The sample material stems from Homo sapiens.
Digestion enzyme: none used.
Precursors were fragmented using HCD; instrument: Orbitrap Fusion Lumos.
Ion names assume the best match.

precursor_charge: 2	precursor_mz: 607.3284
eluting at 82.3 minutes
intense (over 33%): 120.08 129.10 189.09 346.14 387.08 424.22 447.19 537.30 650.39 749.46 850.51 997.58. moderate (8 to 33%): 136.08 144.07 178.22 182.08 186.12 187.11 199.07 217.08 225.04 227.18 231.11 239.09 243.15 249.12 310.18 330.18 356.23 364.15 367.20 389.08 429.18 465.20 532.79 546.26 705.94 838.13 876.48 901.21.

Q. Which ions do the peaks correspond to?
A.
182.08 y1 +Y
310.18 y2 +K
367.20 y3 +G
424.22 y4 +G
537.30 y5 +L
650.39 y6 +L
749.46 y7 +V
850.51 y8 +T
997.58 y9 +F
217.08 b2 +DT
364.15 b3 +F
465.20 b4 +T
199.07 b2-H2O
346.14 b3-H2O
447.19 b4-H2O
546.26 b5-H2O
189.09 a2
186.12 int. GK
227.18 int. LL
231.11 int. TF-H2O
243.15 int. GGK
249.12 int. TF
356.23 int. LGGK
120.08 imm(F)
136.08 imm(Y)

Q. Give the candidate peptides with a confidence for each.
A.
* DTFTVLLGGKY - 99%

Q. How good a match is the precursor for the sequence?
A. The theoretical m/z is 607.3268, which gives an error of +2.6 ppm.

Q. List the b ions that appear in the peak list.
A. b2, b3 and b4.